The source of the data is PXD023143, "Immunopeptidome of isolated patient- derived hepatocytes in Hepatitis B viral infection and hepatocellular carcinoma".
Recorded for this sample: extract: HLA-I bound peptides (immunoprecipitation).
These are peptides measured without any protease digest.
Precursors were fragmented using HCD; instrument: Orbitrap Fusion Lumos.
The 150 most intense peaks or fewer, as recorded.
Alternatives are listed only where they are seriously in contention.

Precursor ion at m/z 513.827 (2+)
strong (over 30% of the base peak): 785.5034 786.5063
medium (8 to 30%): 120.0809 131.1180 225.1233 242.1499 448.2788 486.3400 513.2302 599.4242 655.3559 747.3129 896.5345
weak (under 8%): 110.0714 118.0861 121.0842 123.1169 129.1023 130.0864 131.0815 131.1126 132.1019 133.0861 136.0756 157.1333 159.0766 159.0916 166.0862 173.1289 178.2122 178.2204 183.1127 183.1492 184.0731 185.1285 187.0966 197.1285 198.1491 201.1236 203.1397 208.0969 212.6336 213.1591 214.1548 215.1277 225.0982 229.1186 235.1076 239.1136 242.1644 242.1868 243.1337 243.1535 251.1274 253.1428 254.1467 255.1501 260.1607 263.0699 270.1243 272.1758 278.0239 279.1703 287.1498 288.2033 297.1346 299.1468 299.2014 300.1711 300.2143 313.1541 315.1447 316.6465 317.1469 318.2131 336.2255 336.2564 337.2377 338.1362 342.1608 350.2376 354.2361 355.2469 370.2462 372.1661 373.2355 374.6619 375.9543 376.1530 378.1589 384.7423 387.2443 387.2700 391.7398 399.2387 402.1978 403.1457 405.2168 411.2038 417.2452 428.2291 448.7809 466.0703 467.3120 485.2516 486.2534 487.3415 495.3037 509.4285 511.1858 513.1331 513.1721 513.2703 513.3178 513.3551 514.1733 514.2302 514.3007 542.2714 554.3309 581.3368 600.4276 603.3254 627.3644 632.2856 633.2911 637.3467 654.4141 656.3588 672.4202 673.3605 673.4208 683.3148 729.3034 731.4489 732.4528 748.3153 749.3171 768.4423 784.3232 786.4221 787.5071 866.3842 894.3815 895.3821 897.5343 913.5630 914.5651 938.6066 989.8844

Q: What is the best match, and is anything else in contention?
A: IQWIVVRI [99%]

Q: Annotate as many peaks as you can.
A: 132.1019 (y1) | 159.0916 (imm. W) | 213.1591 (internal IV) | 214.1548 (a2) | 225.1233 (b2-17) | 242.1499 (b2) | 272.1758 (internal WI-28) | 287.1498 (internal QW-28) | 288.2033 (y2) | 300.1711 (internal WI) | 300.2143 (y5^2+) | 315.1447 (internal QW) | 355.2469 (internal VVR) | 370.2462 (y3-17) | 384.7423 (y6-17^2+) | 387.2700 (y3) | 399.2387 (internal WIV) | 411.2038 (b3-17) | 428.2291 (b3) | 448.2788 (b7^2+) | 448.7809 (b7^2+ 13C) | 486.3400 (y4) | 487.3415 (y4 13C) | 599.4242 (y5) | 600.4276 (y5 13C) | 785.5034 (y6) | 786.5063 (y6 13C) | 787.5071 (y6 13C2) | 896.5345 (y7-17) | 897.5343 (y7-17 13C) | 913.5630 (y7) | 914.5651 (y7 13C)

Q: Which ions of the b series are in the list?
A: b2, b3 and b7.

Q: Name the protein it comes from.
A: Solute carrier organic anion transporter family member 4A1 (SLCO4A1, Q96BD0), residues 617 to 624.